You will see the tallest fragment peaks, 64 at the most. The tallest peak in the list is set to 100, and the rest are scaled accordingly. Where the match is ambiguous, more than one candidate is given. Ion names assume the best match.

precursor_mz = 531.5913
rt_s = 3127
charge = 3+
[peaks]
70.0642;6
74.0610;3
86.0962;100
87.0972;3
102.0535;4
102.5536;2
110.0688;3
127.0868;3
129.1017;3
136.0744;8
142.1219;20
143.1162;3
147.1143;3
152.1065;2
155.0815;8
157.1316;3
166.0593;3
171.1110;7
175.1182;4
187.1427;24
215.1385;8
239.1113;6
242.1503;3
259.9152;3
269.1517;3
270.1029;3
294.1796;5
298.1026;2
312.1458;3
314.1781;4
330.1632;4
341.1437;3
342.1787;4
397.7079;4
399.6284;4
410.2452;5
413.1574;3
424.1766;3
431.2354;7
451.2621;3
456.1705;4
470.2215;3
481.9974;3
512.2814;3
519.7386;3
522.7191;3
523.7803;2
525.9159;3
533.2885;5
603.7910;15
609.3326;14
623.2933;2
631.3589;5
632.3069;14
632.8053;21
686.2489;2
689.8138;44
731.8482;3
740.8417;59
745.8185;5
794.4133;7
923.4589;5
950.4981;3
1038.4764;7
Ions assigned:
147.1143: y1
74.0610: y1^2
294.1796: y2
431.2354: y3
631.3589: y5
794.4133: y6
397.7079: y6^2
923.4589: y7
1038.4764: y8
519.7386: y8^2
603.7910: y10^2
632.3069: y11^2
689.8138: y12^2
215.1385: b2
330.1632: b3
129.1017: y1-H2O
623.2933: y11-H2O^2
187.1427: a2
525.9159: parent-NH3^3
127.0868: int. GP-CO
155.0815: int. GP
239.1113: int. TH
341.1437: int. DGPA
70.0642: immonium P
86.0962: immonium L/I
102.0535: immonium E
110.0688: immonium H
136.0744: immonium Y
632.8053: y11^2 iso1
Top hit: ITDGPADEYVTHFK 0.99
Modifications: none; Mass error: +0.1 ppm; Bond coverage: 10 of 13; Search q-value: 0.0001; Protein's organism: Haloferax mediterranei; Residues the ladder does not order: I1-T2, P5-A6, V10-T11
Likely interfering peptide: IGGNIGTYIR/2 at m/z 532.30, with b2 171.1110, y1 175.1182, y3 451.2621, b6 512.2814, y5 609.3326, y9 950.4981

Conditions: Source species: Haloferax mediterranei ATCC 33500. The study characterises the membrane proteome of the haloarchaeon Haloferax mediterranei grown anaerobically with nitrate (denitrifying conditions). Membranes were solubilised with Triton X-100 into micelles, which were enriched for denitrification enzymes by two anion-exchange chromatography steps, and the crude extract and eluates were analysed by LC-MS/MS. Recorded for this sample: strain: R-4 (ATCC 33500); material: membrane fraction (detergent micelles); genotype: wild type; treatment: anaerobic with 50 mM nitrate (denitrifying); time: 6 days anaerobic incubation; medium: 20% salt water with 0.5% yeast extract; extract: Triton X-100 solubilised membrane proteins; method: reversed-phase peptide LC, positive ESI QTOF, Auto MS/MS. Peptides were produced with trypsin as the protease. Fragmentation: CID.